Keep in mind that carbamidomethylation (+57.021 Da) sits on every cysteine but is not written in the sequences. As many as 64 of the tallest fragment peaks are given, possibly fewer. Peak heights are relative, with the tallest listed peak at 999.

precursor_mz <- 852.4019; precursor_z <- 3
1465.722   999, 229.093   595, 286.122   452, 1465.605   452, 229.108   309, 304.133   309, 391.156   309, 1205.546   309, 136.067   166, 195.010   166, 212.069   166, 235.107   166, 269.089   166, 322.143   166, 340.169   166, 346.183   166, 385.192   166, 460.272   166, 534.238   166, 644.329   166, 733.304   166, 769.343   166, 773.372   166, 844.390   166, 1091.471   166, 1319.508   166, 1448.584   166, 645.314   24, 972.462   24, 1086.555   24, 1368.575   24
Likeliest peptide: NNGVISYASIAPYNDDQAQSHYK (90%)
Molecular formula: C111H163N31O39
Error: +4.5 ppm
Backbone bonds with an ion: 7 of 22
Peak identities: 212.069 (b2-NH3); 229.093 (b2); 235.107 (int(YA)); 269.089 (b3-NH3); 286.122 (b3); 304.133 (int(SYA-H2O)); 322.143 (int(SYA)); 385.192 (b4); 644.329 (y5-H2O); 645.314 (y5-NH3); 733.304 (y12 2+); 844.390 (y7-NH3); 1091.471 (y9); 1205.546 (y10); 1368.575 (y11); 1448.584 (y12-NH3); 1465.605 (y12)

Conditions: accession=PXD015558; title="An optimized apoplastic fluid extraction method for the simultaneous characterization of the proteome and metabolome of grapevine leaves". Sample organism: Vitis vinifera. Sample details: material: leaf apoplastic fluid; extract: apoplastic proteins, methanol/ammonium acetate precipitated, in-gel trypsin digest. Cleaved with trypsin. Analysis was carried out on TripleTOF 6600.